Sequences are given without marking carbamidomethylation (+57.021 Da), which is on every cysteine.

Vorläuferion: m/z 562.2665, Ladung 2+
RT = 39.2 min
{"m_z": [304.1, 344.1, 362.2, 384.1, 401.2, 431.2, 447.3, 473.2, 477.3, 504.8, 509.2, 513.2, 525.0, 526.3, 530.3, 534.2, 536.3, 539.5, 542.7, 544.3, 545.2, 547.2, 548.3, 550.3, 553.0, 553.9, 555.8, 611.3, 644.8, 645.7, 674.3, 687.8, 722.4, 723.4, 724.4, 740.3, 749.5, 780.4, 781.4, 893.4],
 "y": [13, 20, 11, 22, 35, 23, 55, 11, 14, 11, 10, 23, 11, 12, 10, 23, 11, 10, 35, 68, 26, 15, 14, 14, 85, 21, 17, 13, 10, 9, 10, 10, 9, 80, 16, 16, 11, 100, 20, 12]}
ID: DDLGPLELHD
Confidence in the match: 99%
Modified residues: none | Matched intensity: 56% | Bonds covered: 6 of 9 | Neutral mass: 1122.518 Da | Specificity: one end was not made by the enzyme
Fragment annotation:
344.1  b3+
362.2  y6++
384.1  y3+
401.2  b4+
447.3  y8++
504.8  y9++
513.2  y4+
553.0  precursor-H2O++
611.3  b6+
722.4  b7-H2O+
723.4  y6+
724.4  y6+ isotope
740.3  b7+
780.4  y7+
781.4  y7+ isotope
893.4  y8+

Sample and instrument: The sample: run type: standard; material: synthetic tryptic peptide pool. The mass spectrometer used was Orbitrap Fusion ETD, with CID as the fragmentation method. Fragment tolerance: 0.5 m/z. Material: synthetic peptides.